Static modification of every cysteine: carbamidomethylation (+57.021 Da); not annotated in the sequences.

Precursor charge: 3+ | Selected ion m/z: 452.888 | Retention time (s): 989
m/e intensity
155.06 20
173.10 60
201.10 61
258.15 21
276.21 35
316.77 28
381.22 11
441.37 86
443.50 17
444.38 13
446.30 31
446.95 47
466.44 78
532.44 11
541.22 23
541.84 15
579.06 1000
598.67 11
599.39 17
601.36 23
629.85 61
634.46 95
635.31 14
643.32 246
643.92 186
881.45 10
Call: AED[Dehydrated]GAGLEAREEK [more likely than not, 80%]
Precursor neutral mass: 1355.642 Da
What each peak is:
mz,ion
173.10,a2
201.10,b2
258.15,y2-H2O
276.21,y2
316.77,y5 2+
446.95,prec-H2O 3+
466.44,y8 2+
541.22,b11 2+
579.06,y11 2+
634.46,y12-H2O 2+
643.32,y12 2+

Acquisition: Experimental condition: run type: standard; material: synthetic tryptic peptide pool. How were the spectra acquired? On Orbitrap Fusion ETD, using CID. Low-resolution MS/MS; allow 0.5 m/z on fragment masses. Source: synthetic peptides.